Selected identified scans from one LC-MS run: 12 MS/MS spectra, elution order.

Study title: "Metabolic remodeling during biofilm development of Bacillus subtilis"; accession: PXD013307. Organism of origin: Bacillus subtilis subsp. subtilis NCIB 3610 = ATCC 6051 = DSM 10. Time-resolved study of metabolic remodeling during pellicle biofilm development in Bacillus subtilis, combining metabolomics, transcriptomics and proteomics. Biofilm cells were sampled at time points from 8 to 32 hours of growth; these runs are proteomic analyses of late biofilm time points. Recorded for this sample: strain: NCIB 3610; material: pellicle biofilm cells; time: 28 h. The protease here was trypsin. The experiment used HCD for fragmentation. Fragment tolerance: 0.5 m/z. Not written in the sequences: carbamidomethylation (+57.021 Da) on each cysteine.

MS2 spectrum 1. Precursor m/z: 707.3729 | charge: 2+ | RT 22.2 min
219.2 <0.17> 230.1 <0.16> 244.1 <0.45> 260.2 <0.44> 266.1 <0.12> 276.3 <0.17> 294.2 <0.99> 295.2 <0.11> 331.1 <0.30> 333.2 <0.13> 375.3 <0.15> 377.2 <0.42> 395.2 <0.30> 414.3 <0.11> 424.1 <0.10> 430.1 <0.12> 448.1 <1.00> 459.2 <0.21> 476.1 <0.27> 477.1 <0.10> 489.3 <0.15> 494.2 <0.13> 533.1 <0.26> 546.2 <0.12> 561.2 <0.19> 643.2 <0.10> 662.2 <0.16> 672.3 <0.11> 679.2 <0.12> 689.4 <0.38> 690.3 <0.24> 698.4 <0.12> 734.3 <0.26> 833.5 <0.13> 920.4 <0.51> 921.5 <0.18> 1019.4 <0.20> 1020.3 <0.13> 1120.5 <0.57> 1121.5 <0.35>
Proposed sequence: GHVTVSVSTSGASPK, confident
Precursor error: +3.7 ppm
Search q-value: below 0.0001
Order not shown by the fragments: G1-V3, S8-T9, G11-A12, P14-K15
Fragment annotation:
y2	244.1
a3	266.1
b3	294.2
y3	331.1
b4-H2O	377.2
b4	395.2
y5	459.2
b5-H2O	476.1
b5-H2O 13C	477.1
b5	494.2
y6	546.2
precursor-H2O(2+)	698.4
y8	734.3
y9	833.5
y10	920.4
y10 13C	921.5
y11	1019.4
y11 13C	1020.3
y12	1120.5
y12 13C	1121.5

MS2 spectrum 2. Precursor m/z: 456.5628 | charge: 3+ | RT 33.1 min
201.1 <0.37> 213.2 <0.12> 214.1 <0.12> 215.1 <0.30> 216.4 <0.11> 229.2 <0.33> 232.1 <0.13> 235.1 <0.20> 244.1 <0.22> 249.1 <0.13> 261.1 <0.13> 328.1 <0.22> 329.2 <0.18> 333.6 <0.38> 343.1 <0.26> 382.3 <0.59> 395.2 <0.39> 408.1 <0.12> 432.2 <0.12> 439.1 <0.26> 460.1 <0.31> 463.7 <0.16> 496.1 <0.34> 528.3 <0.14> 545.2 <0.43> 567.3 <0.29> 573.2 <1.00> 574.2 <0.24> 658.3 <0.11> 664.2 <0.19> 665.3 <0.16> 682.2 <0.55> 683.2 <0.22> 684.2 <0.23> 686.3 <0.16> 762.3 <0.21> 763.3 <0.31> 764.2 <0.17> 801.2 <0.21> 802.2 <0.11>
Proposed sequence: DRGMLIDATYGR, confident
Precursor error: +0.2 ppm
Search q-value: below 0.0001
Order not shown by the fragments: D1-M4, G11-R12
Fragment annotation:
y2-H2O	214.1
y2	232.1
a2	244.1
y3	395.2
b4	460.1
y4	496.1
y5	567.3
b5	573.2
b5 13C	574.2
y6-H2O	664.2
y6	682.2
y6 13C	683.2
b6	686.3
b7	801.2
b7 13C	802.2

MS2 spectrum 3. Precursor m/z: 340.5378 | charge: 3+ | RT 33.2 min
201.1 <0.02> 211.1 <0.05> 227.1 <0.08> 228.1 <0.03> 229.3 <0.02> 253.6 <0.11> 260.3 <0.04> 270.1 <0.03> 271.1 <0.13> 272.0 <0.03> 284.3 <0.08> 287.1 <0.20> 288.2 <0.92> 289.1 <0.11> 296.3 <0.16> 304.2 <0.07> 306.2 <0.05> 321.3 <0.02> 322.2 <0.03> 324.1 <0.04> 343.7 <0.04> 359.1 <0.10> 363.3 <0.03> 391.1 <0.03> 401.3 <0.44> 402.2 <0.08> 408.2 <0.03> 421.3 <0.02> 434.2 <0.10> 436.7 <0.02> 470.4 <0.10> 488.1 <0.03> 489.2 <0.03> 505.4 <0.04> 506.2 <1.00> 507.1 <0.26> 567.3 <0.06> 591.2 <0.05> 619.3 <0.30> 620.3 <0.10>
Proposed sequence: FRSDLILR, confident
Precursor error: -0.8 ppm
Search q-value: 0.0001
Order not shown by the fragments: L7-R8
Fragment annotation:
y3(2+)	201.1
b4(2+)	253.6
y2-NH3	271.1
b2-NH3	287.1
y2	288.2
b2	304.2
y6(2+)	359.1
b3	391.1
y3	401.3
y3 13C	402.2
y7(2+)	436.7
b4	506.2
b4 13C	507.1
b5	619.3
b5 13C	620.3

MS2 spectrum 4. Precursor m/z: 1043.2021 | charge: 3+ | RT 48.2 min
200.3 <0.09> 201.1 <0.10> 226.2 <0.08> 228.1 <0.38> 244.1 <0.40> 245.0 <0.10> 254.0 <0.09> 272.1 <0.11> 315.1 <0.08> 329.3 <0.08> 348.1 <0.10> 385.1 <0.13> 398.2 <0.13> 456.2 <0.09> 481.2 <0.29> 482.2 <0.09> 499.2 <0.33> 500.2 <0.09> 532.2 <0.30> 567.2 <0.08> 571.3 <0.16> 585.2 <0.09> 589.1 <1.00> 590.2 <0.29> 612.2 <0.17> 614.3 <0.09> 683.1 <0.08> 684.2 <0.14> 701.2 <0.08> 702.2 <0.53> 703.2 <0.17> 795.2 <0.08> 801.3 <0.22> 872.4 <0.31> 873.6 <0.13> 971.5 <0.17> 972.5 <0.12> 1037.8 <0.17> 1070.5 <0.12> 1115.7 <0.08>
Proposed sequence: VTGKLDFTSHPALGDYQFLHEIAGNATPK, fairly confident
Precursor error: +2.2 ppm
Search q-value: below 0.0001
Order not shown by the fragments: V1-T2, G3-L5, F7-L13, G14-D15, Y16-T27, P28-K29
Fragment annotation:
b2	201.1
y2	244.1
y4-H2O	398.2
b5-H2O	481.2
b5-H2O 13C	482.2
b5	499.2
b5 13C	500.2
b6	614.3
b13(2+)	684.2
y14(2+)	795.2

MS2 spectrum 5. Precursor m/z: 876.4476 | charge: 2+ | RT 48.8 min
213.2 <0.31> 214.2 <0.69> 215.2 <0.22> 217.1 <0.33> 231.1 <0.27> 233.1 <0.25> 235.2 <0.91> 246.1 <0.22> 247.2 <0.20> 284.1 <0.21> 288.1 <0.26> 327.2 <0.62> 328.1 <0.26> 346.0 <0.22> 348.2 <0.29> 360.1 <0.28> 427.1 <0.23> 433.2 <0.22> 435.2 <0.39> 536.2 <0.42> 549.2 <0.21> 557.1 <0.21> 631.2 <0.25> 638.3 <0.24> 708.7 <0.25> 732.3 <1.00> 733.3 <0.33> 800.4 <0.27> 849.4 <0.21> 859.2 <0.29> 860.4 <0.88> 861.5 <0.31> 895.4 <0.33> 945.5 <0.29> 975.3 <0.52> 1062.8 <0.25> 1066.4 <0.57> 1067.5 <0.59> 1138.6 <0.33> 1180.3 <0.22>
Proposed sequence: NVIVM[+15.9949]IGDGMGTPYIR, fairly confident
Precursor error: +3.4 ppm
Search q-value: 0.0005
Order not shown by the fragments: N1-V2, V4-I6, G7-Y14, I15-R16
Fragment annotation:
b2	214.2
y2	288.1
b3	327.2
y3-H2O	433.2
y5-H2O	631.2
y10	1066.4

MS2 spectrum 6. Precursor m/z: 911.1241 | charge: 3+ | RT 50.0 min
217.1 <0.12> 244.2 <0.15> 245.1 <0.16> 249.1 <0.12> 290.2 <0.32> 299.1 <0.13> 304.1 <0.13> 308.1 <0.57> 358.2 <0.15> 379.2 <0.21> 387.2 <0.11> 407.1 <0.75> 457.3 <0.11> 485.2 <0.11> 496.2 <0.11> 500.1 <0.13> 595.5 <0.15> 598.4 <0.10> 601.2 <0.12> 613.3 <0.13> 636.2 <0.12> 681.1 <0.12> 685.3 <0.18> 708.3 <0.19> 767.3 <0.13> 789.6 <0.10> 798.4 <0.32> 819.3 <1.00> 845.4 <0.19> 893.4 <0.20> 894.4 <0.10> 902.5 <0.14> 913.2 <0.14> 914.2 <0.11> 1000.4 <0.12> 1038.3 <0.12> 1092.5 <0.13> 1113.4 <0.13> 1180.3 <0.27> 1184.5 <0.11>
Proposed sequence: YLPPYVFYGVNYAAAEDISHSAKR, fairly confident
Precursor error: +2.3 ppm
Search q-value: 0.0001
Order not shown by the fragments: Y1-L2, P3-V6, F7-V10, N11-A13, A15-E16, H20-R24
Fragment annotation:
a2	249.1
y8(2+)	457.3
y5	598.4
y6	685.3
y14(2+)	767.3
y7	798.4
y22(3+)	819.3
b15(2+) or y16(2+)	845.4
y8	913.2
y18(2+)	1000.4
y10	1113.4
y11	1184.5

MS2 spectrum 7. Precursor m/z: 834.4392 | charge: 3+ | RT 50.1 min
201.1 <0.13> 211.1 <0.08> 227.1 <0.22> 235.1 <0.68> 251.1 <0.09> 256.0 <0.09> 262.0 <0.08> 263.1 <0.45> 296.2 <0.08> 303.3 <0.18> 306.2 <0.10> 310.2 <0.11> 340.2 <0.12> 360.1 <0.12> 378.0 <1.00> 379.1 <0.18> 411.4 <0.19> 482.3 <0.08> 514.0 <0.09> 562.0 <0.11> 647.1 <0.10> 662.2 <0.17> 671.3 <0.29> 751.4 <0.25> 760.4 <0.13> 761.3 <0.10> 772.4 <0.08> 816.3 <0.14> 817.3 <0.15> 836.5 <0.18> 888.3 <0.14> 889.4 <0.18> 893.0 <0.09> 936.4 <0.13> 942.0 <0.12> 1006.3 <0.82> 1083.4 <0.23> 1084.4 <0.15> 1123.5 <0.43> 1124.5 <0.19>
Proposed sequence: DFDLPELAVHLQPHGAVMIDRK, confident
Precursor error: +2.4 ppm
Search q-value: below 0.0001
Order not shown by the fragments: D1-F2, P5-E6, A8-V9, H10-Q12, P13-H14, G15-V17, M18-D20, R21-K22
Fragment annotation:
a2	235.1
b2	263.1
y2	303.3
b3-H2O	360.1
b3	378.0
b3 13C	379.1
y5	662.2
y18(3+)	671.3
y13(2+)	751.4
y15(2+)	836.5
y8	889.4
y16(2+)	893.0
y18(2+)	1006.3
y10	1123.5
y10 13C	1124.5

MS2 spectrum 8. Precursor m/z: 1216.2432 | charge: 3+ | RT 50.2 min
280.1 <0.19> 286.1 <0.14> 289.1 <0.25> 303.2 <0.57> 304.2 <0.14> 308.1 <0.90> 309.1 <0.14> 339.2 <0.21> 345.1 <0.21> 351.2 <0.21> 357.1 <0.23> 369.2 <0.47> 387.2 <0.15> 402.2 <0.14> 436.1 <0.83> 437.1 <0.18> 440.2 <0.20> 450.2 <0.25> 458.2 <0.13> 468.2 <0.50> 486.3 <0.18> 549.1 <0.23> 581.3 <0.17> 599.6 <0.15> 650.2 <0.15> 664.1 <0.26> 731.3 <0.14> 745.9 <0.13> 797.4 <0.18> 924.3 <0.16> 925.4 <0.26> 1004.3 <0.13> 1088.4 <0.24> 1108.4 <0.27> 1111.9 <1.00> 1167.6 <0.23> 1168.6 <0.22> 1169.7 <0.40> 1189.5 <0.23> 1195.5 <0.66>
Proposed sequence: FCQLDTM[+15.9949]VTVVDANRFWHDYQSGESLLDRK, fairly confident
Precursor error: +2.7 ppm
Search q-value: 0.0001
Order not shown by the fragments: F1-C2, T6-D12, A13-Q21, S22-E24, S25-D28, R29-K30
Fragment annotation:
a2	280.1
y2-NH3	286.1
y2	303.2
b2	308.1
b3	436.1
b3 13C	437.1
b4	549.1
b5	664.1
y6	731.3
y9	1004.3
y18(2+)	1111.9

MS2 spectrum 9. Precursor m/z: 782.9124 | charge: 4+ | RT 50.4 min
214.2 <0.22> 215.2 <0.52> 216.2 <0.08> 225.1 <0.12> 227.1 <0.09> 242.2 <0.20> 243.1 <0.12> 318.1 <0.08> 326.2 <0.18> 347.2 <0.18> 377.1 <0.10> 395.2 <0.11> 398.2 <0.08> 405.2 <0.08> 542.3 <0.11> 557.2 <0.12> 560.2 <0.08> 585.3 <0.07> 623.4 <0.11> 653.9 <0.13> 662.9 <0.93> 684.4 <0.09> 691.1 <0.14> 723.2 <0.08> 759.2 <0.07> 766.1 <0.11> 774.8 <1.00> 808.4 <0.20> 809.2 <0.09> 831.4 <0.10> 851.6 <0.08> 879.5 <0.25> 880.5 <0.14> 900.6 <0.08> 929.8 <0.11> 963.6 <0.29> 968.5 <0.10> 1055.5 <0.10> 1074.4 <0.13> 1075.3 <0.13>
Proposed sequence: EITSFYLKPEDSKPLPEFQAGQYISIK, fairly confident
Precursor error: +2.8 ppm
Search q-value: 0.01
Order not shown by the fragments: E1-L7, P9-L15, P16-Q19, G21-Q22, Y23-I24, S25-K27
Fragment annotation:
a2	215.2
b2-H2O	225.1
y2-H2O	242.2
b3-H2O	326.2
y3	347.2
y7(2+)	405.2
b5-H2O	560.2
y5	623.4
y12(2+)	691.1
y20(3+)	759.2
b20(3+)	774.8
y7	808.4
y7 13C	809.2
y8	879.5
y8 13C	880.5
y19(2+)	1074.4

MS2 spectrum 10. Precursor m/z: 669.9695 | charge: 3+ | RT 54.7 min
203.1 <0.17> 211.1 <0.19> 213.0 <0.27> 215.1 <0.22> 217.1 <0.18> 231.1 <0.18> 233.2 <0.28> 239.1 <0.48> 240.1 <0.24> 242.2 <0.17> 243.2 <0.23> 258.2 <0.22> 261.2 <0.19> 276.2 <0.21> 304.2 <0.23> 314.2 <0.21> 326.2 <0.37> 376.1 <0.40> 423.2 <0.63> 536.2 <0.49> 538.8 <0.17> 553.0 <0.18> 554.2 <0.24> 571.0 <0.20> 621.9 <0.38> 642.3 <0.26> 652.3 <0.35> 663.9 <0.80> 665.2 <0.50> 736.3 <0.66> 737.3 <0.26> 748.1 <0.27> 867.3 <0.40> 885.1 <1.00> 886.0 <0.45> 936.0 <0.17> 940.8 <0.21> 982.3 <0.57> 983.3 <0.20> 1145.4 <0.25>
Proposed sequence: ETIYGDSPYDMAELFEK, confident
Precursor error: +2.4 ppm
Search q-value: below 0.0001
Order not shown by the fragments: E1-T2, I3-S7, E16-K17
Fragment annotation:
b2-H2O	213.0
b2	231.1
y2	276.2
b3-H2O	326.2
y3	423.2
y4	536.2
b10(2+)	571.0
y10(2+)	621.9
precursor-H2O(3+)	663.9
y5	665.2
y6	736.3
y6 13C	737.3
b7-H2O	748.1
y7	867.3
y8	982.3
y8 13C	983.3
y9	1145.4

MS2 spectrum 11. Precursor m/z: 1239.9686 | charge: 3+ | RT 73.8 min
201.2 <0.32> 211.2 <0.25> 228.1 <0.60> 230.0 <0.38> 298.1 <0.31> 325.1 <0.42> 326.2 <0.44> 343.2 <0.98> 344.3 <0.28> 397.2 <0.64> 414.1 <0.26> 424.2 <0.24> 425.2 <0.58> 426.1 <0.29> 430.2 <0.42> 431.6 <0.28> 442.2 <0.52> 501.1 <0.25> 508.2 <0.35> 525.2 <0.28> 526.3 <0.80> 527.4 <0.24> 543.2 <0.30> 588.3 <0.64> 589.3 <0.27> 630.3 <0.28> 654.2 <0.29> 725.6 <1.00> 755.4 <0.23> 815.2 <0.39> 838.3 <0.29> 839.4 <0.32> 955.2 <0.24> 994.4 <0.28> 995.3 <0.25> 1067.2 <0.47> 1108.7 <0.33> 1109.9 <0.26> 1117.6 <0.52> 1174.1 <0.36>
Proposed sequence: QVDVTQTEAASELITSITSDYEDLNGVIHSAGLIK, fairly confident
Precursor error: +5.6 ppm
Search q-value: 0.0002
Order not shown by the fragments: Q1-V2, Q6-E12, I14-D20, Y21-L24, G26-V27, G32-K35
Fragment annotation:
b2-NH3	211.2
b2	228.1
b3-H2O	325.1
b3	343.2
a4	414.1
b4-H2O	424.2
b4-NH3	425.2
y4	430.2
b4	442.2
y5	501.1
b5-H2O	525.2
b5	543.2
y6	588.3
y6 13C	589.3
b12(2+)	630.3
b6-NH3	654.2
y7	725.6
b7-NH3	755.4
y15(2+)	815.2
y8	838.3
y10	994.4
y11	1108.7
y11 13C	1109.9
y22(2+)	1174.1

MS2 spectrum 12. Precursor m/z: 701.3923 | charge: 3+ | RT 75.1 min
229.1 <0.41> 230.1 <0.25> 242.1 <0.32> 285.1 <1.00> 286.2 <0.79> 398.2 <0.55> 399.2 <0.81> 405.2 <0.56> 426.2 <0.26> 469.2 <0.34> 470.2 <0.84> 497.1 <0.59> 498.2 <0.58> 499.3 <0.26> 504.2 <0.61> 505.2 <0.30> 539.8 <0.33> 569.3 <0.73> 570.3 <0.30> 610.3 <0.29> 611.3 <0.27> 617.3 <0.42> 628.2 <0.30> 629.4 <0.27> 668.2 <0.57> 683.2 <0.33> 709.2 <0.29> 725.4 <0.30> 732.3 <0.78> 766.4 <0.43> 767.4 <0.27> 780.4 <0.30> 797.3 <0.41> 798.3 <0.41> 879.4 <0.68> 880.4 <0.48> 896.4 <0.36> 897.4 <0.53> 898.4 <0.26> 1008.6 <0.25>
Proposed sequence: LPLTLDLLGASEFDLVMVR, fairly confident
Precursor error: +2.7 ppm
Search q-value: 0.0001
Order not shown by the fragments: L1-D6, L8-G9, A10-S11, M17-R19
Fragment annotation:
y3	405.2
b9(2+)	469.2
y4	504.2
y5	617.3
y13(2+)	725.4
y6	732.3
b7	766.4
b7 13C	767.4
y7	879.4
y7 13C	880.4
y8	1008.6